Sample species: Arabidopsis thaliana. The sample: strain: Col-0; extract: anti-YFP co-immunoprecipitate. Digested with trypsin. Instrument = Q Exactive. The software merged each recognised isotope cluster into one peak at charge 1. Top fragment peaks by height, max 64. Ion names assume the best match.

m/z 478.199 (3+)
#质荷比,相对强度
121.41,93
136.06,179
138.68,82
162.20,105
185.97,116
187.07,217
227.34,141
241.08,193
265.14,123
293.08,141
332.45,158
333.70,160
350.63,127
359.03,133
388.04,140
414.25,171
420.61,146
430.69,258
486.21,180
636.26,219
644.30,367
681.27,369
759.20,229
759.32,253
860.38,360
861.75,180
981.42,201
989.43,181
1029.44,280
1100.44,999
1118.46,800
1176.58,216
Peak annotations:
265.14	y5++
644.30	y6+ +D
759.32	y7+ +D
860.38	y8+ +T
430.69	y8++
989.43	y9+ +E
1118.46	y10+ +E
681.27	y13++ +GGE
486.21	y9-H2O++
1100.44	y10-H2O+
187.07	GE internal
Candidate peptides:
* AGGEEETDDGHSTK (prob. 99%)
PTMs: none
Theoretical neutral mass: 1431.5750 Da
Matched intensity: 55%
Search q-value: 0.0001
Protein: Nucleolar protein 56 (At1g56110, A0A178WNA8)
Species: Arabidopsis thaliana
Precursor neutral mass: 1431.575 Da
Residues whose order the peaks leave open: G2-E4, G10-K14